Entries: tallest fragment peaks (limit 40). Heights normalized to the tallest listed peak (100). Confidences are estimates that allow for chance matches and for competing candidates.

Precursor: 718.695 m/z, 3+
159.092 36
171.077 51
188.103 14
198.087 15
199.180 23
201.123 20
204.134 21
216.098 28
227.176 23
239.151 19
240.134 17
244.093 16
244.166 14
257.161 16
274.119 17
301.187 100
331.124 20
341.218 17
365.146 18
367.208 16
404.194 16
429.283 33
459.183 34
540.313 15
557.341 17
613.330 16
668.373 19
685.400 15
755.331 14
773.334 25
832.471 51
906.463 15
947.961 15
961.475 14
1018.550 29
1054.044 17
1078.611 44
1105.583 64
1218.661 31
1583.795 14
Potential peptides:
- [+57.0215]-ASQDINSYLSWFQQKPGK [70%]
- something unlisted [30%]
Fragment ions:
159.092 36 = immonium W
171.077 51 = unassigned
188.103 14 = a2
198.087 15 = b2-H2O
199.180 23 = unassigned
201.123 20 = internal-LS
204.134 21 = y2
216.098 28 = b2
227.176 23 = unassigned
239.151 19 = unassigned
240.134 17 = unassigned
244.093 16 = internal-QD
244.166 14 = unassigned
257.161 16 = internal-QK
274.119 17 = internal-SW
301.187 100 = y3
331.124 20 = internal-SQD
341.218 17 = unassigned
365.146 18 = internal-NSY
367.208 16 = unassigned
404.194 16 = internal-FQQ
429.283 33 = y4
459.183 34 = b4
540.313 15 = y5-NH3
557.341 17 = y5
613.330 16 = unassigned
668.373 19 = y6-NH3
685.400 15 = y6
755.331 14 = b7-H2O
773.334 25 = b7
832.471 51 = y7
906.463 15 = unassigned
947.961 15 = unassigned
961.475 14 = y16-NH3++
1018.550 29 = y8
1054.044 17 = unassigned
1078.611 44 = unassigned
1105.583 64 = y9
1218.661 31 = y10
1583.795 14 = unassigned

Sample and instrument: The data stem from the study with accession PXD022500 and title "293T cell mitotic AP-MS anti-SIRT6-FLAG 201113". Species: Homo sapiens. Experimental condition: strain: HEK293T; material: cells; treatment: paclitaxel (mitotic arrest); time: mitosis; medium: DMEM with 10% fetal bovine serum; extract: anti-FLAG immunoprecipitation, in-gel digest. The digest was prepared with trypsin. Spectra from Q Exactive HF, fragmentation method HCD.